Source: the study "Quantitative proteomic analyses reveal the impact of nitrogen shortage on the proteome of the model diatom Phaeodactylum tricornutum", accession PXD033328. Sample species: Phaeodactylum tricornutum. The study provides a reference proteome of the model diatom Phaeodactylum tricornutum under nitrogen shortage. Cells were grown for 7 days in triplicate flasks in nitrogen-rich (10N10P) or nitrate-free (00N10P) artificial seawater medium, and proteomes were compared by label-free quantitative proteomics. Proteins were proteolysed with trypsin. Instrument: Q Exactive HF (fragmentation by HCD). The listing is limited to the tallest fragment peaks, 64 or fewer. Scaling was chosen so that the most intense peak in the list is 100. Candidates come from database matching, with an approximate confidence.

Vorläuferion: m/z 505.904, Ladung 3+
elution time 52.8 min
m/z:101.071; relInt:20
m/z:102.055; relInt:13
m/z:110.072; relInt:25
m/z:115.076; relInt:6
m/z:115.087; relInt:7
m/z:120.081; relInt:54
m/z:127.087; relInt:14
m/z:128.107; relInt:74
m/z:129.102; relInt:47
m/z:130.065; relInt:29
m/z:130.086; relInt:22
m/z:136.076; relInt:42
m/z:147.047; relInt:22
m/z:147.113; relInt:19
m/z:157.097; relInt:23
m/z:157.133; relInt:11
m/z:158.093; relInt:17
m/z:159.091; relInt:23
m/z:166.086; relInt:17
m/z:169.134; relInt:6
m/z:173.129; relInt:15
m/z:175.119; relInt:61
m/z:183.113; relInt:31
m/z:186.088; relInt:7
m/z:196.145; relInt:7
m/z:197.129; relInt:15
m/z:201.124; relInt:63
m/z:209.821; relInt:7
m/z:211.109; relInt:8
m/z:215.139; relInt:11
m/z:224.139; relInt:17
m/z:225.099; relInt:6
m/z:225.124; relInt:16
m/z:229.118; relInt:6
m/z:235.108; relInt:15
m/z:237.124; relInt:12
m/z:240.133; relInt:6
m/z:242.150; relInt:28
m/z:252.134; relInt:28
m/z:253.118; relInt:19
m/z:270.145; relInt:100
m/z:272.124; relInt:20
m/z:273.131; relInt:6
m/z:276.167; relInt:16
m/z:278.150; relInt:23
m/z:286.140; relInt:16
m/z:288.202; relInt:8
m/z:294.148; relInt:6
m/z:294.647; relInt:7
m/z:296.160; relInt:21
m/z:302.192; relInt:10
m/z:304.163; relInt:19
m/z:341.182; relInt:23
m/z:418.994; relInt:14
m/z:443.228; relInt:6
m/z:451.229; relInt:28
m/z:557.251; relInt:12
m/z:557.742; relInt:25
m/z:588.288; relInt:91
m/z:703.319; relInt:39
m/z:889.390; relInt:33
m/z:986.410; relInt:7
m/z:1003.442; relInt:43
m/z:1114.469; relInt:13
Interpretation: VGDLQNWDHFER (prob. 0.99)
Mods: none
Monoisotopic mass: 1514.6902 Da
Explained intensity: 50%
Bond coverage: 9 of 11
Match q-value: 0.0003
From protein: Adenylosuccinate synthetase (PHATRDRAFT_26256, B7FUM7)
Species: Phaeodactylum tricornutum
Residues whose order the peaks leave open: V1-G2, L4-Q5
Interpreted peaks:
- immonium Q, 101.071
- immonium E, 102.055
- immonium H, 110.072
- immonium F, 120.081
- a2, 129.102
- b2, 157.097
- y1-17, 158.093
- immonium W, 159.091
- y1, 175.119
- int(DL-28), 201.124
- int(DL), 229.118
- int(LQ), 242.150
- b3, 272.124
- y4-17(2+), 286.140
- y4(2+), 294.647
- y2, 304.163
- y3, 451.229
- y8-18(2+), 557.251
- y8-17(2+), 557.742
- y4, 588.288
- y5, 703.319
- y6, 889.390
- y7-17, 986.410
- y7, 1003.442
- y8-17, 1114.469